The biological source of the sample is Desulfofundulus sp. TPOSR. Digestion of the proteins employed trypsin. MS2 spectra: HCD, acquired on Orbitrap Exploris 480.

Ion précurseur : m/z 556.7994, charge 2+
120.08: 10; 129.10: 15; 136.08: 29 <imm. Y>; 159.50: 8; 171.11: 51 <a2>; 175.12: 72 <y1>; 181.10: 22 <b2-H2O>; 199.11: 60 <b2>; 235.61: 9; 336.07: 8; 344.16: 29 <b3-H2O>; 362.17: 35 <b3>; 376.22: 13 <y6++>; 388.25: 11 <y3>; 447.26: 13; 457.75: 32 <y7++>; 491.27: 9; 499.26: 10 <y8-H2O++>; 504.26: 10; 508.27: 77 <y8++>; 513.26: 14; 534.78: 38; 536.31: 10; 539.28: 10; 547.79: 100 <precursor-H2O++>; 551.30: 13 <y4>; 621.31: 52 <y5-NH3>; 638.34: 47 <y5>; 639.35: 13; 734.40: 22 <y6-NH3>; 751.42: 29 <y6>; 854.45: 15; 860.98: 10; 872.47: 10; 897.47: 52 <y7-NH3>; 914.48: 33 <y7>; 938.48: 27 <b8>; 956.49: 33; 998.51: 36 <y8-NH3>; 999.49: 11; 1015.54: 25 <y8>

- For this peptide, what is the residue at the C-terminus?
  Residue: arginine (R).

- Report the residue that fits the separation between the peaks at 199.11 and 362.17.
  The residue matching the gap of 163.06 is tyrosine (Y), residue mass 163.06.

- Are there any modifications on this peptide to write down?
  No modifications to list.

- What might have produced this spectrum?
  PTYLSYGRR
Confidence: 99%

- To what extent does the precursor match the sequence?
  The expected m/z is 556.7960, making the error +6.1 ppm.

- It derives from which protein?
  Adenylosuccinate synthetase (purA, A0A1M6D4E7, Desulfofundulus thermosubterraneus), residues 187 to 195.

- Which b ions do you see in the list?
  b2, b3 and b8.